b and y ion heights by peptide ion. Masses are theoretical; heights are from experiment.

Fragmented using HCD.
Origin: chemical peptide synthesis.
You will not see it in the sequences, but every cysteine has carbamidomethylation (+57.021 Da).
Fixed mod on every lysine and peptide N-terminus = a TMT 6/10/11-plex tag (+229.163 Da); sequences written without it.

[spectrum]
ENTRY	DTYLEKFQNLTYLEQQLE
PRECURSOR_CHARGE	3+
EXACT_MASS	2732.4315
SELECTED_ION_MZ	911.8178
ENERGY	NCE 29
No.	m/z	Height	assignment
1	148.060	15	y1
2	261.145	22	y2
3	345.197	7	b1
4	389.203	8	y3
5	604.850	16	b6^2
6	609.308	5	b3
7	678.384	15	b7^2
8	742.414	23	b8^2
9	799.435	25	b9^2
10	855.977	52	b10^2
11	906.501	88	b11^2
12	988.032	100	b12^2
13	1044.574	77	b13^2
14	1109.096	76	b14^2
15	1173.125	39	b15^2
16	1237.154	14	b16^2

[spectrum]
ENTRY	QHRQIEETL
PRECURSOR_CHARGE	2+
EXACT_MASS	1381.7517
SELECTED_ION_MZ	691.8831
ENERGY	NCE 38
No.	m/z	Height	assignment
1	132.102	13	y1
2	233.150	31	y2
3	358.229	39	b1
4	390.227	26	b4^2
5	446.769	25	b5^2
6	495.288	22	b2
7	511.291	89	b6^2
8	575.812	100	b7^2
9	626.336	42	b8^2
10	651.389	8	b3
11	888.479	9	y7
12	1021.574	8	b6
13	1025.537	30	y8

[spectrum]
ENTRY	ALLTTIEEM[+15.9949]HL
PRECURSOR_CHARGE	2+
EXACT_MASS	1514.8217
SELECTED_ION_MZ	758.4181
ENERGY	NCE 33
No.	m/z	Height	assignment
1	269.161	100	y2
2	301.207	14	b1
3	414.291	17	b2
4	416.196	20	y3
5	527.375	20	b3
6	545.239	7	y4
7	628.423	18	b4
8	674.281	6	y5
9	692.871	28	b10^2
10	729.471	35	b5
11	787.365	1	y6
12	842.555	26	b6
13	888.413	1	y7
14	971.597	27	b7
15	989.461	2	y8
16	1100.640	38	b8
17	1102.545	1	y9
18	1215.629	1	y10
19	1247.675	20	b9

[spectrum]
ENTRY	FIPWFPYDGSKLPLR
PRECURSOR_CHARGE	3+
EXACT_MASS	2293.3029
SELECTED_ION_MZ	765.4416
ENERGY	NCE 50
No.	m/z	Height	assignment
1	175.119	22	y1
2	377.239	100	b1
3	385.256	10	y3
4	490.323	59	b2
5	498.340	4	y4
6	500.329	3	y7^2
7	773.455	4	b4
8	999.651	9	y7
9	1114.678	1	y8
10	1374.794	3	y10

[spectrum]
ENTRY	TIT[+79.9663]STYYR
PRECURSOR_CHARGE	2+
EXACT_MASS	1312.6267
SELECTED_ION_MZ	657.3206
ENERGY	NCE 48
No.	m/z	Height	assignment
1	175.119	100	y1
2	331.218	82	b1
3	338.182	15	y2
4	444.302	28	b2
5	501.246	10	y3
6	602.293	7	y4
7	689.325	8	y5

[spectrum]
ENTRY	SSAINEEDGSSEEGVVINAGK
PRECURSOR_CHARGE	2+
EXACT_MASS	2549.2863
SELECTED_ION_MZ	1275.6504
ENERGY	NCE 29
No.	m/z	Height	assignment
1	317.202	10	b1
2	376.276	16	y1
3	404.234	12	b2
4	433.297	30	y2
5	475.271	28	b3
6	504.334	25	y3
7	588.355	39	b4
8	618.377	53	y4
9	702.398	19	b5
10	731.461	43	y5
11	830.530	39	y6
12	831.441	20	b6
13	929.598	4	y7
14	960.484	23	b7
15	986.620	29	y8
16	1075.510	100	b8
17	1115.662	17	y9
18	1132.532	7	b9
19	1219.564	13	b10
20	1306.596	8	b11
21	1331.737	10	y11
22	1418.769	4	y12
23	1435.639	13	b12
24	1475.790	66	y13
25	1564.681	19	b13
26	1590.817	14	y14
27	1621.703	7	b14
28	1719.860	9	y15
29	1720.771	21	b15
30	1819.839	17	b16
31	1848.902	5	y16
32	1932.924	12	b17
33	1962.945	11	y17

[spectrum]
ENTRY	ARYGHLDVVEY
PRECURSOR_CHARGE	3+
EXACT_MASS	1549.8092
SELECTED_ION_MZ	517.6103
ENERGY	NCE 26
No.	m/z	Height	assignment
1	182.081	28	y1
2	311.124	3	y2
3	407.730	2	b5^2
4	464.272	2	b6^2
5	521.785	62	b7^2
6	571.319	95	b8^2
7	620.854	94	b9^2
8	685.375	100	b10^2

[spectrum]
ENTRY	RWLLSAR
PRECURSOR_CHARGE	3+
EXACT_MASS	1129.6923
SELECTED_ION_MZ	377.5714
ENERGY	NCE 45
No.	m/z	Height	assignment
1	175.119	100	y1
2	193.639	31	b1^2
3	246.156	16	y2
4	286.679	11	b2^2
5	333.188	46	y3
6	343.221	10	b3^2
7	386.271	24	b1
8	399.763	3	b4^2
9	443.279	2	b5^2
10	446.272	30	y4
11	559.356	15	y5
12	572.351	5	b2
13	685.435	3	b3
14	745.436	6	y6

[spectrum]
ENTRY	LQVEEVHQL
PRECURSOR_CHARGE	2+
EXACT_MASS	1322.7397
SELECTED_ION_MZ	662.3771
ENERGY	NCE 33
No.	m/z	Height	assignment
1	132.102	2	y1
2	260.160	20	y2
3	343.254	9	b1
4	397.219	39	y3
5	471.313	12	b2
6	496.288	7	y4
7	532.801	64	b7^2
8	570.381	12	b3
9	596.830	63	b8^2
10	625.330	2	y5
11	699.424	22	b4
12	828.466	86	b5
13	927.535	100	b6
14	1064.594	15	b7